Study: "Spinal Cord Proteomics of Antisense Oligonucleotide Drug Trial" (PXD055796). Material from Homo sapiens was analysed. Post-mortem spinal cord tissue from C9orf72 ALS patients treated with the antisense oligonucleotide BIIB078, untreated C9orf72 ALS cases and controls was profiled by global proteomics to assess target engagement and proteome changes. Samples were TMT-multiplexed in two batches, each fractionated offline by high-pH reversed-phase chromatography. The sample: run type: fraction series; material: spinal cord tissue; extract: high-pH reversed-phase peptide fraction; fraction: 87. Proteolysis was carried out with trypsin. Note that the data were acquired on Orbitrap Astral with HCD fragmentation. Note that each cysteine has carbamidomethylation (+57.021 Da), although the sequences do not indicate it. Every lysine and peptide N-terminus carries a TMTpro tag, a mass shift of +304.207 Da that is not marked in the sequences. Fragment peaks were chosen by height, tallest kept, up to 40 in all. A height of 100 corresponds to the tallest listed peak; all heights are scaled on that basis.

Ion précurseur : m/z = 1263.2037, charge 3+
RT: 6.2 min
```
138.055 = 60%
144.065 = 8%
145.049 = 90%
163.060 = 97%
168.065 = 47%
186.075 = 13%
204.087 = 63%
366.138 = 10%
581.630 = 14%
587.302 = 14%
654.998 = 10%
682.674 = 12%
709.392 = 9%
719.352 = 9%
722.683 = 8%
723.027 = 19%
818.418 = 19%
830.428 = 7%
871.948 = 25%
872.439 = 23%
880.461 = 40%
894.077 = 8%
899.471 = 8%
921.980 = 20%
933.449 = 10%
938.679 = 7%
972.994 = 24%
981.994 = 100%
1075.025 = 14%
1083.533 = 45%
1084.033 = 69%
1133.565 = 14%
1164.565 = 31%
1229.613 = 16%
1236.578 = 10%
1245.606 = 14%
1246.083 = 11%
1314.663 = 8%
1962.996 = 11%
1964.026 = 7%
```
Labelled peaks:
138.055  oxonium HexNAc fragment
144.065  oxonium HexNAc fragment
168.065  oxonium HexNAc-2H2O
186.075  oxonium HexNAc-H2O
204.087  oxonium HexNAc
366.138  oxonium HexHexNAc
587.302  Y0^3
654.998  Y1^3
719.352  y5
722.683  Y2^3
818.418  y6
880.461  Y0^2
933.449  y7
981.994  Y1^2
1083.533  Y2^2
1084.033  Y2^2 13C
1133.565  y9
1164.565  Y3^2
1245.606  Y4^2
1962.996  Y1
Top hit: AN[+2026.6870]HSLDVSFYFR selected as M+1
Probability correct: 0.90
Other possibilities: none close
Modified residues: an N-glycan of composition HexNAc2Hex10 on N2
Chemical formula: C151[13C]7H245N21[15N]2O82
Matched intensity: 58%
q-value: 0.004
Source protein: Contactin-associated protein 1 (CNTNAP1, P78357)
Position in protein: 803-814
Taxon: Homo sapiens
Observed mass: 3786.589 Da (M+1 peak)
Order not shown by the fragments: A1-H3, S4-L5, S8-R12